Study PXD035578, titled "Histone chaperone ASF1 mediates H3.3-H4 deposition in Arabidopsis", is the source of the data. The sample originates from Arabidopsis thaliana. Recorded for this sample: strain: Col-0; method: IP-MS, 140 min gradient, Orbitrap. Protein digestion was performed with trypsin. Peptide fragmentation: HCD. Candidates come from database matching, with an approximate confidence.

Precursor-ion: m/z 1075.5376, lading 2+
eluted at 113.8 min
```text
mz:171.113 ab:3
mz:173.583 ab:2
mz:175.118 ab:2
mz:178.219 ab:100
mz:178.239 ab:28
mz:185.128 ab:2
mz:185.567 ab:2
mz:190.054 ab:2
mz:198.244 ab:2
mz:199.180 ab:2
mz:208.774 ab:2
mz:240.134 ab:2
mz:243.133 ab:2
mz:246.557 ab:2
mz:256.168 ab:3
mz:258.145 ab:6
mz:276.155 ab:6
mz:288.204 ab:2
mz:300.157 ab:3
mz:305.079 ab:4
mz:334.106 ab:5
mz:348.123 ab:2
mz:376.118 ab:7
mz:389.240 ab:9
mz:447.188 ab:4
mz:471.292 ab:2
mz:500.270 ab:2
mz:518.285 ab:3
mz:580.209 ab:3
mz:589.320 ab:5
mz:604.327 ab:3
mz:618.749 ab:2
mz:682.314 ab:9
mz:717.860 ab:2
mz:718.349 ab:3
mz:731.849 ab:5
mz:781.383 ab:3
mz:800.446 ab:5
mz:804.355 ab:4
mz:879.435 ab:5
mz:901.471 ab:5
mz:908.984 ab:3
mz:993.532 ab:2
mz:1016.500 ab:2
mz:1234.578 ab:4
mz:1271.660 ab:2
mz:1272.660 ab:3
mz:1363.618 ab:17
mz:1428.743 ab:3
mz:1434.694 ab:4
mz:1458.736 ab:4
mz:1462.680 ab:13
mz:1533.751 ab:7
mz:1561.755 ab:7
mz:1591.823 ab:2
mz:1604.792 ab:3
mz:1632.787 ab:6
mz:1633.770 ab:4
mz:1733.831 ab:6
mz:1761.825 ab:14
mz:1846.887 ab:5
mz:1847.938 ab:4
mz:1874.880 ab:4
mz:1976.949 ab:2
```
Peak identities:
- y2-H2O, 258.145
- y2, 276.155
- int. VAE, 300.157
- b3, 334.106
- y3, 389.240
- b4, 447.188
- y4-H2O, 500.270
- y4, 518.285
- y5, 589.320
- b11^2, 682.314
- b12^2, 731.849
- b13^2, 781.383
- b7, 879.435
- y15^2, 908.984
- b10, 1234.578
- b11, 1363.618
- a12, 1434.694
- b12, 1462.680
- a13, 1533.751
- b13, 1561.755
- a14, 1604.792
- b14, 1632.787
- a15, 1733.831
- b15, 1761.825
Ranking:
  MSDLIYRPEEEVVAELEK (0.98)
Theoretical neutral mass: 2149.0613 Da
Matched intensity: 39%
Protein match: WD-40 repeat-containing protein MSI4 (MSI4, O22607)
Residues: 478-495
Precursor neutral mass: 2149.061 Da
Residues the ladder does not order: M1-D3, I5-R7, P8-E10, E17-K18